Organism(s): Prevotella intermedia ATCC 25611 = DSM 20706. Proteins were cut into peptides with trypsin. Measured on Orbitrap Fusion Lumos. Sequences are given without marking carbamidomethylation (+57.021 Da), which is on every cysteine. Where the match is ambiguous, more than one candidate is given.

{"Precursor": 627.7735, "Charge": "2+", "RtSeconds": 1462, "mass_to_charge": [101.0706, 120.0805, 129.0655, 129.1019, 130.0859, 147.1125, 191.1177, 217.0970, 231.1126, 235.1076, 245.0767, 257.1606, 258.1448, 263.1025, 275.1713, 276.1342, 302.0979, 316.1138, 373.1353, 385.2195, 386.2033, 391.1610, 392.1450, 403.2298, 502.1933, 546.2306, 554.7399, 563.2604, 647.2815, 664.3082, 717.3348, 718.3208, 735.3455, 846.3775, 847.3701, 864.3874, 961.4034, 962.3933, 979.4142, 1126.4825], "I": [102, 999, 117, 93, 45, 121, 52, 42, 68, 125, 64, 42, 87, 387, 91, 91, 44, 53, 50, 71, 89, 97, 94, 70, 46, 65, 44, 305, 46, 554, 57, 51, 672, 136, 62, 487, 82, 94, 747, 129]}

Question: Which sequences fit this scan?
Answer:
1. GAFDEATCQQK - 99%

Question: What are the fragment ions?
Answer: 147.1125 = y1 +K, 275.1713 = y2 +Q, 403.2298 = y3 +Q, 563.2604 = y4 +C, 664.3082 = y5 +T, 735.3455 = y6 +A, 864.3874 = y7 +E, 979.4142 = y8 +D, 1126.4825 = y9 +F, 129.0655 = b2 +GA, 276.1342 = b3 +F, 391.1610 = b4 +D, 129.1019 = y1-H2O, 130.0859 = y1-NH3, 257.1606 = y2-H2O, 258.1448 = y2-NH3, 385.2195 = y3-H2O, 386.2033 = y3-NH3, 546.2306 = y4-NH3, 647.2815 = y5-NH3, 717.3348 = y6-H2O, 718.3208 = y6-NH3, 846.3775 = y7-H2O, 961.4034 = y8-H2O, 962.3933 = y8-NH3, 554.7399 = y9-H2O++, 502.1933 = b5-H2O, 101.0706 = a2, 235.1076 = int FD-CO, 245.0767 = int DE, 263.1025 = int FD, 316.1138 = int DEA, 392.1450 = int FDE, 120.0805 = Imm-F

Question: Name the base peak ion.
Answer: m/z 120.0805, ion Imm-F, the immonium ion of phenylalanine.

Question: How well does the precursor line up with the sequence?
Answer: Error in ppm: -1.8 (calculated m/z 627.7746).

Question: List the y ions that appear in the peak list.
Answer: y1, y2, y3, y4, y5, y6, y7, y8 and y9.

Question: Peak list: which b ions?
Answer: b2, b3 and b4.